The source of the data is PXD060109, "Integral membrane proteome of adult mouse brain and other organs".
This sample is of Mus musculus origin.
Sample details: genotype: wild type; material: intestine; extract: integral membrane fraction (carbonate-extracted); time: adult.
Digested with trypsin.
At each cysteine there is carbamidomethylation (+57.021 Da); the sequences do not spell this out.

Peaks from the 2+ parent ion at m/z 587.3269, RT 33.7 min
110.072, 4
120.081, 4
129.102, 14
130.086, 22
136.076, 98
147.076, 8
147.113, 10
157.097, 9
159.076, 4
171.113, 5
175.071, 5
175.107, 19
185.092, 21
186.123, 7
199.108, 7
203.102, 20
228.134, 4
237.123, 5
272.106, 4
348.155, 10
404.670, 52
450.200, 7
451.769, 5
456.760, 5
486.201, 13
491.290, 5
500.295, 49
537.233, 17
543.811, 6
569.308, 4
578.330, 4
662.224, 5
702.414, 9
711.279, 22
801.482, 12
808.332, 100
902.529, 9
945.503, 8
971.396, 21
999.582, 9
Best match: SSPTVDKAQLK, probability 99%
Mods: none
Monoisotopic mass: 1172.6401 Da
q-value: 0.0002
Protein match: Chloride channel CLIC-like protein 1 (Clcc1, Q99LI2)
Location: 497-507
Species: Mus musculus
Measured neutral mass: 1172.639 Da
Stretches of unproven order: D6-L10
Peak annotations:
- 147.113: y1
- 702.414: y6
- 801.482: y7
- 902.529: y8
- 451.769: y8++
- 999.582: y9
- 500.295: y9++
- 543.811: y10++
- 175.071: b2
- 129.102: y1-H2O
- 130.086: y1-NH3
- 491.290: y9-H2O++
- 147.076: a2